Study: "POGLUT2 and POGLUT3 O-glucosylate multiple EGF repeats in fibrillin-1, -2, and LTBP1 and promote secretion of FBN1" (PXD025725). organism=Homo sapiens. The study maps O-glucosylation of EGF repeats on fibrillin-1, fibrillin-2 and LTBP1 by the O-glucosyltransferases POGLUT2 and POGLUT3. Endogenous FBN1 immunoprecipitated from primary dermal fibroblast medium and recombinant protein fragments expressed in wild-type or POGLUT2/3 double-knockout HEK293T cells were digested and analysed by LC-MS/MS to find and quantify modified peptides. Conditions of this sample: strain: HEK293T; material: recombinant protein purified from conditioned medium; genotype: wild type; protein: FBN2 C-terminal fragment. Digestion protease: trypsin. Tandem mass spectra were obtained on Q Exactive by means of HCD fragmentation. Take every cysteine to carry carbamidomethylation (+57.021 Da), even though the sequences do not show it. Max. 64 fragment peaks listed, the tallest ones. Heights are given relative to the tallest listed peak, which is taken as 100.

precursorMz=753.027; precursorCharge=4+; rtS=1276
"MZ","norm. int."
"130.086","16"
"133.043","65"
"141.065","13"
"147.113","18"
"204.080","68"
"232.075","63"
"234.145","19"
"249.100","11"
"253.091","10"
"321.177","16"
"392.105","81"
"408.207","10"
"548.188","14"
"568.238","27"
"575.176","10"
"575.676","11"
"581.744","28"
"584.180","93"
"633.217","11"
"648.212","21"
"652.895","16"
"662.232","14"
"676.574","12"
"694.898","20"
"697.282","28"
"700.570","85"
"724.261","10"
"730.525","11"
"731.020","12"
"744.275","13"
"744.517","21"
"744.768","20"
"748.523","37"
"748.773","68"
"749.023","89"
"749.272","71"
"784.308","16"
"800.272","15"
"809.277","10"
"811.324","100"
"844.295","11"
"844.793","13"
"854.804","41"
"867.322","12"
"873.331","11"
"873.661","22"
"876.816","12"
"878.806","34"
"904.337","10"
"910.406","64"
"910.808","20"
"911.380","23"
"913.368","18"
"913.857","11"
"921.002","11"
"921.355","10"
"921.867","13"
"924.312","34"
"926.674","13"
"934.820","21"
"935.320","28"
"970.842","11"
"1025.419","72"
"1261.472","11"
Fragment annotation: y1 at 147.11, y2 at 234.15, y3 at 321.18, y4 at 408.21, y5 at 568.24, y6 at 697.28, y7 at 811.32, y9 at 1025.42, y10(2+) at 581.74, y14(2+) at 784.31, y16(2+) at 921.87, y23(3+) at 873.33, y24(3+) at 926.67, b2 at 232.08, b3 at 392.11, b6 at 633.22, b8 at 867.32, y1-NH3 at 130.09, y16-NH3(2+) at 913.37, a1 at 133.04, a2 at 204.08, prec-H2O(4+) at 748.52, prec-NH3(4+) at 748.77, int(HD) at 253.09, prec-NH3(4+) 13C at 749.02, prec-NH3(4+) 13C2 at 749.27, y23(3+) 13C at 873.66
Interpretation: CACPSGFSFDQFSSACHDVNECSSSK with a calcium ion in place of two protons (+37.947 Da) (unlocalised)
Reliability: strong, 90%
Also possible: none
Protein's organism: Homo sapiens
Measured neutral mass: 3008.079 Da